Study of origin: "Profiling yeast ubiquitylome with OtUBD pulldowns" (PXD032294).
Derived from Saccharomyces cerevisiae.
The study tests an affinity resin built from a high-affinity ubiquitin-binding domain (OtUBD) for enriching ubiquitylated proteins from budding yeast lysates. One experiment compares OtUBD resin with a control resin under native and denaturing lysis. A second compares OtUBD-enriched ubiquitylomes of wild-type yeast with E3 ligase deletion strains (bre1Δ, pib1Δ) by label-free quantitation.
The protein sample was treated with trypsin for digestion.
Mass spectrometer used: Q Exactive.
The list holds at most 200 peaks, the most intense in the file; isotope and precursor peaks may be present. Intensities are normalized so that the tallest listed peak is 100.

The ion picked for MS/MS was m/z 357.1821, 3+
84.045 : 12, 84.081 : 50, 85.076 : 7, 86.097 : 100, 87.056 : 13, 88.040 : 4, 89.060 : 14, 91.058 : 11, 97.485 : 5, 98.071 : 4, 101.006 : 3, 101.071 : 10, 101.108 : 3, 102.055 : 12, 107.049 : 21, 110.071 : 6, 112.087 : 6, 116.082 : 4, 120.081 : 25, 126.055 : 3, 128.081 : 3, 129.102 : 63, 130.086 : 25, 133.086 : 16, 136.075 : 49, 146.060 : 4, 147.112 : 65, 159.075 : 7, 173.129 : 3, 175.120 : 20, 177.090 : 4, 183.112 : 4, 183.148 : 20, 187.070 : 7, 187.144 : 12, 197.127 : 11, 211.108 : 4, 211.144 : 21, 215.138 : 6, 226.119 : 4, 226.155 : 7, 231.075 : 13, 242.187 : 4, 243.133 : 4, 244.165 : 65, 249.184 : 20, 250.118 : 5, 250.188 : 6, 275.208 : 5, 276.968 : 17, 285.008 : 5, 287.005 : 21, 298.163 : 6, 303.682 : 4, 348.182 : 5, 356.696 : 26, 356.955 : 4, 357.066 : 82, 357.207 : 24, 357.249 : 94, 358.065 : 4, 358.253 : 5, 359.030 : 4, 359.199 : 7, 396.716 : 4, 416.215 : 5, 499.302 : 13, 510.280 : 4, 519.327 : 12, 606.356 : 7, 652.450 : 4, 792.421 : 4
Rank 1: NYGESPFKK
Estimated probability: 99%
Runners-up: -
Modifications: none | Calculated monoisotopic mass: 1068.5240 Da | Explained intensity: 32% | Backbone bonds with an ion: 5 of 8 | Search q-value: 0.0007 | Protein match: General amino acid permease AGP2 (AGP2, P38090) | Protein positions: 263-271 | Residues the ladder does not order: N1-Y2, G3-E4, P6-F7
Peak identities: 84.045 [immonium E-18] | 84.081 [immonium K-17] | 87.056 [a1] | 101.108 [immonium K] | 102.055 [immonium E] | 120.081 [immonium F] | 129.102 [y1-18] | 130.086 [y1-17] | 136.075 [immonium Y] | 147.112 [y1] | 250.118 [a2] | 275.208 [y2] | 303.682 [y5^2] | 359.199 [y6-18^2] | 396.716 [y7^2] | 519.327 [y4] | 606.356 [y5] | 792.421 [y7]